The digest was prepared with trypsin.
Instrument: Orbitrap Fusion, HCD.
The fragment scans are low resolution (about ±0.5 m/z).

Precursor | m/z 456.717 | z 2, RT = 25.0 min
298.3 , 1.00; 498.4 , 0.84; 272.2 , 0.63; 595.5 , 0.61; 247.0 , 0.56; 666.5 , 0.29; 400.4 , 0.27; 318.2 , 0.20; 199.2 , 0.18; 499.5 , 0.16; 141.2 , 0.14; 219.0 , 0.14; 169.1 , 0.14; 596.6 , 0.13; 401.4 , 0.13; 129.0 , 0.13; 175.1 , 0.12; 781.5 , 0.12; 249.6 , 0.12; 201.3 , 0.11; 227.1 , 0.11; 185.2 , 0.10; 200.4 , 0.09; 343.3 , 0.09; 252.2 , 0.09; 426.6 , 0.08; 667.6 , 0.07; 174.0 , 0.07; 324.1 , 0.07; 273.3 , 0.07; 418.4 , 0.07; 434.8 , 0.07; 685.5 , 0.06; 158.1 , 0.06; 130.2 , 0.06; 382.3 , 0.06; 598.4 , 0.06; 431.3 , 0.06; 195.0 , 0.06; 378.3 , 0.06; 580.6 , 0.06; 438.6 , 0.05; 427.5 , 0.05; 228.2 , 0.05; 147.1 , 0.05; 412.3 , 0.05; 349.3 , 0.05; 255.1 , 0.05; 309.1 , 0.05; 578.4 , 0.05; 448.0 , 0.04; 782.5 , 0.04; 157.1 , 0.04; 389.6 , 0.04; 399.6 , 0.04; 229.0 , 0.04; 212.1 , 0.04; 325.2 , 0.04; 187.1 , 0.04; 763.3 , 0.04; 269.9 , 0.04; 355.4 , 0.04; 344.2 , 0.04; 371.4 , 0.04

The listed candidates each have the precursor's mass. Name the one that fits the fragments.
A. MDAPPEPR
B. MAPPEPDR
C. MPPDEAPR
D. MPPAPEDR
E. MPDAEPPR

A, which is MDAPPEPR. b and y ions with a match: 11 for A, 3 for B, 5 for C, 3 for D and 7 for E.

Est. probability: 99%
Peak assignments: y(1) (175.1), a(2) (219.0), b(2) (247.0), y(2) (272.2), y(5)^2+ (298.3), b(3) (318.2), y(4) (498.4), y(4) isotope (499.5), y(5)-17 (578.4), y(5) (595.5), y(5) isotope (596.6), y(6) (666.5), y(6) isotope (667.6), y(7) (781.5), y(7) isotope (782.5)